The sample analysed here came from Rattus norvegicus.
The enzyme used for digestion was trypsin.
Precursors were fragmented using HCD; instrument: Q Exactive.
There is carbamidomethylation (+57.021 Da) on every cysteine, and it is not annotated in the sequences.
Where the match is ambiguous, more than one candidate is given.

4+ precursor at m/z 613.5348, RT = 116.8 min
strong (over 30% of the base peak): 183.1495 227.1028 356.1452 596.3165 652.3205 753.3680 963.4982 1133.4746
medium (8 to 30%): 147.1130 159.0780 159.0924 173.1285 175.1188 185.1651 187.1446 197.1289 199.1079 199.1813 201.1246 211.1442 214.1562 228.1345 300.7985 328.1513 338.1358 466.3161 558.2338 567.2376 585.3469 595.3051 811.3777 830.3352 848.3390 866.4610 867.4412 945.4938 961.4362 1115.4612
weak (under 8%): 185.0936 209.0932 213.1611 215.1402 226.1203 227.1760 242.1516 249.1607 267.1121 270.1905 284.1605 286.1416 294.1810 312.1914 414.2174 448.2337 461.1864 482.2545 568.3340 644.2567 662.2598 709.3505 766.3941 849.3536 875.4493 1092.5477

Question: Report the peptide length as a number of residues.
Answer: A total of 21 residues.

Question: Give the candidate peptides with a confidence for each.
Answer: EHGHSNWLGDPEEPLTGFSWR
Probability correct: 0.99

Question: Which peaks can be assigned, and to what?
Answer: int TG = 159.0780, W immonium = 159.0924, y1 = 175.1188, int PL-CO = 183.1495, int LT-CO = 187.1446, int LT-H2O = 197.1289, int PE-CO = 199.1079, int PE-H2O = 209.0932, int PL = 211.1442, int LT = 215.1402, int PE = 227.1028, b2 = 267.1121, int LGD = 286.1416, int PLT-H2O = 294.1810, int PLT = 312.1914, int PEE-H2O = 338.1358, int PEE = 356.1452, y3 = 448.2337, b4 = 461.1864, y8²⁺ = 482.2545, b10-H2O²⁺ = 558.2338, b10²⁺ = 567.2376, y4 = 595.3051, b6-H2O = 644.2567, y5 = 652.3205, b6 = 662.2598, y6 = 753.3680, b7-H2O = 830.3352, b7 = 848.3390, y7 = 866.4610, y8-H2O = 945.4938, b8 = 961.4362, y8 = 963.4982, y9 = 1092.5477, b10-H2O = 1115.4612, b10 = 1133.4746

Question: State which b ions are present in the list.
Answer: b2, b4, b6, b7, b8 and b10.

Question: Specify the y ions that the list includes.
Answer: y1, y3, y4, y5, y6, y7, y8 and y9.